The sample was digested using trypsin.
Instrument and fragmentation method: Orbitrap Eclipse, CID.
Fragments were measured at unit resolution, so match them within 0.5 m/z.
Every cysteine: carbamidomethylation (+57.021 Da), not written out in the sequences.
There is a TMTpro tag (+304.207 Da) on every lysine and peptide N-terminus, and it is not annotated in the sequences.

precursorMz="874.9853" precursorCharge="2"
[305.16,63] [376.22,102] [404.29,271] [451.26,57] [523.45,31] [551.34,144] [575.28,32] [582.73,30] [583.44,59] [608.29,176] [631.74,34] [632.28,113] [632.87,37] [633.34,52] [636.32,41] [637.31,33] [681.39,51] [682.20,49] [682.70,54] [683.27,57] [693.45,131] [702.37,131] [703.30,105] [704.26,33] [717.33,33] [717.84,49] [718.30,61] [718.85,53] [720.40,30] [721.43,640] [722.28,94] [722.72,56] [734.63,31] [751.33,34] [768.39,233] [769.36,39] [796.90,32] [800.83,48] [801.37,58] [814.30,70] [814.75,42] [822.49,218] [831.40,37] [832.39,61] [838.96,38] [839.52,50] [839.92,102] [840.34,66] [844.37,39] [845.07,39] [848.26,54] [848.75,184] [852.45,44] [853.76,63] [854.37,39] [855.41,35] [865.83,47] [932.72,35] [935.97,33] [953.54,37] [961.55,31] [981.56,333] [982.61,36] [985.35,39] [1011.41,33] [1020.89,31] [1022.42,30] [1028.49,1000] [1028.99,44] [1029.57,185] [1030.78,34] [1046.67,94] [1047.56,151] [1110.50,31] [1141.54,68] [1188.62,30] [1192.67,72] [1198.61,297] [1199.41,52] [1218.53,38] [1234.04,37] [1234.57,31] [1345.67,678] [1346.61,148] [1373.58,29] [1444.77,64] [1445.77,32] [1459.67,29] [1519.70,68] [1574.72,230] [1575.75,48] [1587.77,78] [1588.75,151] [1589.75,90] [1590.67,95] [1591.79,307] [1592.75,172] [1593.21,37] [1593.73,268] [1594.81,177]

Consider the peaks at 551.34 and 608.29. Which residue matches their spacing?
The spacing comes out at 56.95. That corresponds to glycine (G), residue mass 57.02.

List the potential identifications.
VFGLPYPGGPAVDR (almost certain, 99%)

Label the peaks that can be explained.
a1 at 376.22, b1 at 404.29, b2 at 551.34, b3 at 608.29, a4 at 693.45, b4 at 721.43, b4 isotope at 722.28, y8-NH3 at 751.33, y8 at 768.39, y8 isotope at 769.36, a6 at 953.54, b6 at 981.56, b6 isotope at 982.61, y10 at 1028.49, y11 at 1141.54, b9 at 1192.67, y12 at 1198.61, y12 isotope at 1199.41, y13 at 1345.67, y13 isotope at 1346.61, b13 at 1574.72, b13 isotope at 1575.75

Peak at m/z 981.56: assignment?
m/z 981.56 is due to b6, that is, the first 6 residues (VFGLPY), charge 1+.

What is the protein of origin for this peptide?
tRNA N6-adenosine threonylcarbamoyltransferase (tsaD, A0A291QHW2), residues 176 to 189.

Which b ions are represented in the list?
b1, b2, b3, b4, b6, b9 and b13.